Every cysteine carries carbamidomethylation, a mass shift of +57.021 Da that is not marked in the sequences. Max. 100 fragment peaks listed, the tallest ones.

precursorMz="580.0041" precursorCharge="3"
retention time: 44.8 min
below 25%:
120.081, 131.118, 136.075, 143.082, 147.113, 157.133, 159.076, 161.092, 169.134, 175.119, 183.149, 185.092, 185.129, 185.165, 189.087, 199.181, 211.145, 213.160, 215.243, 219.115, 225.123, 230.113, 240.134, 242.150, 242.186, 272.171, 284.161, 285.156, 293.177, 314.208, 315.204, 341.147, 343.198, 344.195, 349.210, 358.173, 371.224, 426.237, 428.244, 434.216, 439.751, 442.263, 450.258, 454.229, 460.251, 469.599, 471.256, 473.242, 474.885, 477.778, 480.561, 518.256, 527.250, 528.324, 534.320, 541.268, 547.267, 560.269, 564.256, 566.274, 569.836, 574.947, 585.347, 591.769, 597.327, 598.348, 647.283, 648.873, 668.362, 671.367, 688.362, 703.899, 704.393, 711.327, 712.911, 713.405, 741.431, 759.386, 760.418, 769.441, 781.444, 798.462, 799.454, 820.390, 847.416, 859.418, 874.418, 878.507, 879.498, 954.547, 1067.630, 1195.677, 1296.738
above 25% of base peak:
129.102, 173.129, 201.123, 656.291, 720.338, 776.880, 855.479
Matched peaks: y_1 at 175.119, y_2 at 272.171, y_5 at 528.324, y_6 at 585.347, y_6²⁺ at 293.177, y_8 at 741.431, y_8²⁺ at 371.224, y_9 at 798.462, y_10 at 855.479, y_10²⁺ at 428.244, y_11 at 954.547, y_11²⁺ at 477.778, y_12 at 1067.630, y_12²⁺ at 534.320, y_13²⁺ at 569.836, y_14 at 1195.677, y_14²⁺ at 598.348, y_15 at 1296.738, y_15²⁺ at 648.873, y_16²⁺ at 712.911, y_17²⁺ at 769.441, b_2 at 201.123, b_3 at 314.208, b_4 at 442.263, b_7 at 671.367, y_16-H2O²⁺ at 703.899, y_16-NH3²⁺ at 704.393, a_2 at 173.129, int(TGA) at 230.113, int(GAI) at 242.150, int(VGGA) at 285.156, int(IQT) at 343.198, int(QTGA) at 358.173
Best hit: TVIQTGAIVGGGVGGAKPR
Certainty: 0.99
Modified residues: none; Calculated mass: 1736.9897 Da; Backbone bonds with an ion: 14 of 18; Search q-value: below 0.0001; Protein match: Peroxisomal membrane protein PEX14 (Esi_0023_0117, D8LIY3); Neutral mass: 1736.990 Da
Likely co-fragmented peptide: SLTNKEGEPLAFTTTK [z=3] - y_1 at 147.113, y_3 at 349.210, y_4 at 450.258, y_5 at 597.327, y_6 at 668.362, y_7 at 781.444, b_8 at 859.418

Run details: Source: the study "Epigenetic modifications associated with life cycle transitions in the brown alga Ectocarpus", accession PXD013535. The sample material stems from Ectocarpus siliculosus. Experimental condition: strain: Ec32; material: histones from isolated nuclei; extract: acid-extracted histones, SDS-PAGE gel band, protease digest. Protease used: trypsin. Fragment spectra were generated by HCD and measured on Q Exactive HF-X.